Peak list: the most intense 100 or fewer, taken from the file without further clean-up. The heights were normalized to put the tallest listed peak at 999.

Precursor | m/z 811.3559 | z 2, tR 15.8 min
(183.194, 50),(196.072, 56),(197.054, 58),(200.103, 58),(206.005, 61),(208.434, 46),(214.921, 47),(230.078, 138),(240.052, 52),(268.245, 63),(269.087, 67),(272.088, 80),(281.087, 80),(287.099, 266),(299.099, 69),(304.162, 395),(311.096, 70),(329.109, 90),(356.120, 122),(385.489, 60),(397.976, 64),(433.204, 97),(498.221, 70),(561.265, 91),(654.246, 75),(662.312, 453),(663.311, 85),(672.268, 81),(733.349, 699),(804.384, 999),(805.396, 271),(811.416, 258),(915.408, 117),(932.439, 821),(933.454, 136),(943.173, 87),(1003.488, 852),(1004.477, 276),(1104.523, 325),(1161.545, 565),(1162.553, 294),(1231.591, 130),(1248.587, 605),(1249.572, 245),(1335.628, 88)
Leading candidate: DGGGSSGTAQAATQEER
Confidence: confident
Elemental formula: C61H100N22O30; Calculated mass: 1620.6976 Da; Intensity explained: 74%; Backbone bonds with an ion: 13 of 16; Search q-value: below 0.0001; Taxon: Leishmania mexicana; Precursor neutral mass: 1620.697 Da
What each peak is: 304.162: y2, 433.204: y3, 561.265: y4, 662.312: y5, 733.349: y6, 804.384: y7, 932.439: y8, 1003.488: y9, 1104.523: y10, 1161.545: y11, 1248.587: y12, 1335.628: y13, 230.078: b3, 287.099: b4, 915.408: y8-NH3, 269.087: b4-H2O, 356.120: b5-H2O, 672.268: b9-H2O, 200.103: int. AQ, 663.311: y5+i, 1162.553: y11+i

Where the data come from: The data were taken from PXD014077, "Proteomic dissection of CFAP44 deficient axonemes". Source organism: Leishmania mexicana MHOM/GT/2001/U1103. Sample details: strain: MHOM/GT/2001/U1103 Cas9 T7; material: flagellar skeletons (axonemes) of promastigotes; genotype: parental (Cas9 T7); extract: detergent- and salt-insoluble flagellar skeleton fraction. For digestion, trypsin was used. The measurements used Q Exactive as the mass spectrometer and HCD for fragmentation.